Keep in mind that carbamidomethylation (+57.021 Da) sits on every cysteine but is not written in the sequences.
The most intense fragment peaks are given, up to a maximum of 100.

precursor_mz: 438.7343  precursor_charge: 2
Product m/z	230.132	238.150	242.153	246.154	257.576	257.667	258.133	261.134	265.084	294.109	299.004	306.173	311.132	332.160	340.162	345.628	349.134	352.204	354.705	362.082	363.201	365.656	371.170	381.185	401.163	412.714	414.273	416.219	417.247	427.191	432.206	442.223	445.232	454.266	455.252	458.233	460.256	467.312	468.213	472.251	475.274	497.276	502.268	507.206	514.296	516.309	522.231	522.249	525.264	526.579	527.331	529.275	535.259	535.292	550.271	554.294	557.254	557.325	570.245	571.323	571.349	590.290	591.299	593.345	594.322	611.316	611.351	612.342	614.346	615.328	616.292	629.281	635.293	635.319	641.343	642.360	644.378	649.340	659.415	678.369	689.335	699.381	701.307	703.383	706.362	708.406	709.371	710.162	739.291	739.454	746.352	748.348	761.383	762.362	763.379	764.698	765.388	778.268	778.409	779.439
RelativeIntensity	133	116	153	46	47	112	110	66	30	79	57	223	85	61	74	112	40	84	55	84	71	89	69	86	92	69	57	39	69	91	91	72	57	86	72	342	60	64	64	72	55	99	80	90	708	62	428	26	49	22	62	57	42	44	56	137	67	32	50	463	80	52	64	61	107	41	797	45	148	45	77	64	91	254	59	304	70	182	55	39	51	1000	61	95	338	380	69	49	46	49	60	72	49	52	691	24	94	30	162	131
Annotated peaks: 246.15 is y2 +AR | 522.23 is y4 +M(ox)E | 635.32 is y5 +L | 706.36 is y6 +A | 763.38 is y7 +G | 242.15 is b3 +LGA | 502.27 is b5 +LM(ox) | 458.23 is y4-CH4SO | 571.32 is y5-CH4SO | 642.36 is y6-CH4SO | 689.34 is y6-NH3 | 699.38 is y7-CH4SO | 746.35 is y7-NH3
Matches:
- LGALM(ox)EAR, probability 99%
Modified residues: oxidation on M5
Mass error: +0.6 ppm
Intensity explained: 34%
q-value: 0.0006
Taxon: Caulobacter vibrioides
Precursor neutral mass: 875.454 Da

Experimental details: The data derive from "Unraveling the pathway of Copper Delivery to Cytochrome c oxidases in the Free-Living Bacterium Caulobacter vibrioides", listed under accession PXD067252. This one is from Caulobacter vibrioides NA1000. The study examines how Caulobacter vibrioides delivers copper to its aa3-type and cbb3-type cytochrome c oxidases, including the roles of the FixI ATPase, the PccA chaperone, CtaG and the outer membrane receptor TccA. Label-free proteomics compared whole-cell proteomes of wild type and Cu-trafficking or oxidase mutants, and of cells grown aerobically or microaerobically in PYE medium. Conditions of this sample: strain: NA1000; material: whole cells. Peptides were generated by digestion with trypsin. The instrument was timsTOF Pro.